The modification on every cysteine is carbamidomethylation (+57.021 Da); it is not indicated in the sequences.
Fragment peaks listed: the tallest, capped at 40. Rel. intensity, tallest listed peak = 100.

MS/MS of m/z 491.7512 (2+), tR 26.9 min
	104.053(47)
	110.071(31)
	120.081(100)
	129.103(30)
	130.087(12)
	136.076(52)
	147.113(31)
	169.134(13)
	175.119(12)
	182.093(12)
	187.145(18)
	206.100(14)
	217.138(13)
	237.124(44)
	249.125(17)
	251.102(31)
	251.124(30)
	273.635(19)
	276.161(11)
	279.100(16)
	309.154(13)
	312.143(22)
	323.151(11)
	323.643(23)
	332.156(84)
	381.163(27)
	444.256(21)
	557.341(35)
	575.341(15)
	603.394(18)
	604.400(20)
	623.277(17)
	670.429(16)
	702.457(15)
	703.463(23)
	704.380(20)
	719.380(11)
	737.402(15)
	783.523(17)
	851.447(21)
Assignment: MFESLVEK (98%)
Modified residues: none
Calculated mass: 981.4841 Da
Precursor error: +3.8 ppm
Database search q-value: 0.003
Assignments:
104.053	imm(M)
120.081	imm(F)
129.103	y1-H2O
130.087	y1-NH3
147.113	y1
251.124	a2
575.341	y5
704.380	y6
851.447	y7

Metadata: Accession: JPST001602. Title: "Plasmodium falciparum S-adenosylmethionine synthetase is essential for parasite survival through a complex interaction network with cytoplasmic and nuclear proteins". The study characterises S-adenosylmethionine synthetase (PfSAMS) of Plasmodium falciparum with a conditional knockdown and proximity-dependent biotin identification (BioID). Parasite lines expressing PfSAMS fused to GFP-BirA were biotin-labelled, and biotinylated proteins from schizonts or gametocytes were enriched on streptavidin and compared with controls to define the PfSAMS interaction network. Recorded for this sample: organism: Plasmodium falciparum; strain: NF54; extract: streptavidin pull-down of biotinylated proteins; method: nanoLC-MS/MS Orbitrap Exploris 480 DDA positive mode. Digestion was done with trypsin. Which fragmentation method? HCD.